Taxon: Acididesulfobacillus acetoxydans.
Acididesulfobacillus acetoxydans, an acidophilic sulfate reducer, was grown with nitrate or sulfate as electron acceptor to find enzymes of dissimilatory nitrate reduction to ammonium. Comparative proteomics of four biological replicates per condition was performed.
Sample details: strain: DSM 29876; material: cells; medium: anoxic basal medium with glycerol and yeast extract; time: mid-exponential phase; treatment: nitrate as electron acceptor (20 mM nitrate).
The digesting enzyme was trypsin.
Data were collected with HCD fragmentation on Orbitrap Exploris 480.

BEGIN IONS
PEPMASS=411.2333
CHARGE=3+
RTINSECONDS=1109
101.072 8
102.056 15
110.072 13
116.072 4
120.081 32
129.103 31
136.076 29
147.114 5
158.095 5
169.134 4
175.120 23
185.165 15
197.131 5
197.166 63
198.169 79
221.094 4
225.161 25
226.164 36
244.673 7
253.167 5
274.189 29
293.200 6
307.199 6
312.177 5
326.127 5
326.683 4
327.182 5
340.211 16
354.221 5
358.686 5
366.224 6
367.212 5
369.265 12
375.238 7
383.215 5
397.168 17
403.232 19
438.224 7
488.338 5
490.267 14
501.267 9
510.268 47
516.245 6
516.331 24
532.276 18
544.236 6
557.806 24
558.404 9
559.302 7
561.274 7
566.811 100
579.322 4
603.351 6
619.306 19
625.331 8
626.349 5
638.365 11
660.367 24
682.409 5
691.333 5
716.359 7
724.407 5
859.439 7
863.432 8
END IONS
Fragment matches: y1 +R 175.120 | y2 +V 274.189 | y3 +E 403.232 | y4 +E 532.276 | y5 +S 619.306 | y6 +P 716.359 | y6++ 358.686 | y7 +F 863.432 | y8++ +R 510.268 | y9++ +L 566.811 | b3 +VLR 369.265 | b4 +F 516.331 | b5++ +P 307.199 | y1-NH3 158.095 | y8-H2O++ 501.267 | y9-H2O++ 557.806 | b6-H2O 682.409 | a2 185.165 | a4 488.338 | immonium E 102.056 | immonium F 120.081
Peptide call: VLRFPSEEVR (confidence 0.99)
Modifications: none
Molecular formula: C55H90N16O16
Calculated mass: 1230.6721 Da
Intensity explained: 44%
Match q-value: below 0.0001
Protein match: Biotinyl protein ligase (BPL) and lipoyl protein ligase (LPL), catalytic domain (DEACI_0158, A0A8S0W555)
Protein positions: 187-196
Precursor neutral mass: 1230.678 Da